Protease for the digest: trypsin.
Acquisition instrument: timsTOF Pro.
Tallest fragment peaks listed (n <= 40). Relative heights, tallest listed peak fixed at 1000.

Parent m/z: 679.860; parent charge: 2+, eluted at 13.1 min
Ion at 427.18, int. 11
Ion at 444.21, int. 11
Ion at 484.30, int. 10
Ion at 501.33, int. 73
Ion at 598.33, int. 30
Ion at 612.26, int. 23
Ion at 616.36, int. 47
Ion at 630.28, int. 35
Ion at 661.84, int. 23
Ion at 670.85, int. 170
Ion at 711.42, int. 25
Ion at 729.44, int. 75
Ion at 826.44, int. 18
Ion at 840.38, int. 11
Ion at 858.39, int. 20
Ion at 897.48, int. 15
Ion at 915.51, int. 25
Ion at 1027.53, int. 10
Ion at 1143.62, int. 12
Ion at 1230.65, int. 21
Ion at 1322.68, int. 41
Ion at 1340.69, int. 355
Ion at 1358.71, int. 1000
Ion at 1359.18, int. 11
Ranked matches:
* QKEDEIDRGLR (prob. 0.90)
Mods: none
Formula: C55H95N19O21
Calculated monoisotopic mass: 1357.6950 Da
Intensity explained: 72%
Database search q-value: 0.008
Observed mass: 1357.705 Da
Order not fixed by the main ion series: K2-E5, R8-R11
Interpreted peaks:
Ion at 427.18, int. 11 [unassigned]
Ion at 444.21, int. 11 [unassigned]
Ion at 484.30, int. 10 [y4-17]
Ion at 501.33, int. 73 [y4]
Ion at 598.33, int. 30 [unassigned]
Ion at 612.26, int. 23 [b5-18]
Ion at 616.36, int. 47 [y5]
Ion at 630.28, int. 35 [b5]
Ion at 661.84, int. 23 [unassigned]
Ion at 670.85, int. 170 [p-18^2]
Ion at 711.42, int. 25 [unassigned]
Ion at 729.44, int. 75 [y6]
Ion at 826.44, int. 18 [unassigned]
Ion at 840.38, int. 11 [b7-18]
Ion at 858.39, int. 20 [b7]
Ion at 897.48, int. 15 [unassigned]
Ion at 915.51, int. 25 [unassigned]
Ion at 1027.53, int. 10 [unassigned]
Ion at 1143.62, int. 12 [unassigned]
Ion at 1230.65, int. 21 [y10]
Ion at 1322.68, int. 41 [unassigned]
Ion at 1340.69, int. 355 [unassigned]
Ion at 1358.71, int. 1000 [p]
Ion at 1359.18, int. 11 [unassigned]